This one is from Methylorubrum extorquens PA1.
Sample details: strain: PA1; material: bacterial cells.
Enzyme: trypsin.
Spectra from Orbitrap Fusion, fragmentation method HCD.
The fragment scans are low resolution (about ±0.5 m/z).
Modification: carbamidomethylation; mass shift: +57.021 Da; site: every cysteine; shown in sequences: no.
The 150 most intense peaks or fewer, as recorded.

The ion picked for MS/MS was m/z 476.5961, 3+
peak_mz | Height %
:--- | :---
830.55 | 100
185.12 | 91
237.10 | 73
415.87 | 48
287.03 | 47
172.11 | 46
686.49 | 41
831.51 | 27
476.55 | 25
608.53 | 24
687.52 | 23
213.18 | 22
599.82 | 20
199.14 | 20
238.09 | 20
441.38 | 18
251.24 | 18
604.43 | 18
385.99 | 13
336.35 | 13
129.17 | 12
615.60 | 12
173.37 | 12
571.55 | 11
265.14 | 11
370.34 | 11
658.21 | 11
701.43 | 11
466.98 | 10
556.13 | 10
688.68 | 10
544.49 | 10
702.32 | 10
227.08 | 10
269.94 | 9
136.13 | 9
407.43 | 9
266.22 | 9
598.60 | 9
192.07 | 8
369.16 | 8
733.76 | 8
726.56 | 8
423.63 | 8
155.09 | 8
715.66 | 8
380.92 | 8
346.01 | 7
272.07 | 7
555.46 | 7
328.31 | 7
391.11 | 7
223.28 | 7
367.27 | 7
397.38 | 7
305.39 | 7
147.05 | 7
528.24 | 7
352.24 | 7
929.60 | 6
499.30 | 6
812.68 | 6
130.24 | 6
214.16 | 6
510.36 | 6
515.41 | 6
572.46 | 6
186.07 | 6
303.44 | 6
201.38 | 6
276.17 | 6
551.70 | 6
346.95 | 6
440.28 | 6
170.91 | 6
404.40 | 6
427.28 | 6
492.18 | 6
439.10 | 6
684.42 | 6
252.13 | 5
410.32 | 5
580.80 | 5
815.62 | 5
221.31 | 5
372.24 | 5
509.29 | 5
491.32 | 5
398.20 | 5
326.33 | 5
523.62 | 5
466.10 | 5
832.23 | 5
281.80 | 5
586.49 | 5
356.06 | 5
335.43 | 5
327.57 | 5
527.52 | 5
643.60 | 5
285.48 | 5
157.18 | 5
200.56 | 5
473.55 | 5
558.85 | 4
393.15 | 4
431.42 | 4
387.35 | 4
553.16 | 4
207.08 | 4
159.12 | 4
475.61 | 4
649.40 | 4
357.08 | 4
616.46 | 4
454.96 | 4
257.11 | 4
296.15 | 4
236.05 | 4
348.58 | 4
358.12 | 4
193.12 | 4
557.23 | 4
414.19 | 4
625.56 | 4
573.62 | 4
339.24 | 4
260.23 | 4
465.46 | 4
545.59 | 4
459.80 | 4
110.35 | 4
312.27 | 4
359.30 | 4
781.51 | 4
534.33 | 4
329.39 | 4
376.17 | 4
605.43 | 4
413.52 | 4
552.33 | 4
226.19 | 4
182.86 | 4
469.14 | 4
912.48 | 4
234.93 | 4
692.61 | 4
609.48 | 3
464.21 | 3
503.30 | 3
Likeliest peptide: IVNGDVPESLKEK
Assignment confidence: confident
Modifications: none | Formula: C62H106N16O22 | Precursor mass error: -0.2 ppm | Backbone bonds with an ion: 6 of 12 | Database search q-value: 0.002 | Protein match: Chaperone protein ClpB (clpB, B7L2I0) | Location: 224-236 | Taxon: Methylorubrum extorquens
Fragment matches: y2 = 276.17 | y5 = 604.43 | y7 = 830.55 | y7++ = 415.87 | y8 = 929.60 | y11++ = 608.53 | y12++ = 658.21 | b2 = 213.18 | y1-H2O = 129.17 | a2 = 185.12 | y5 isotope = 605.43 | y7 isotope = 831.51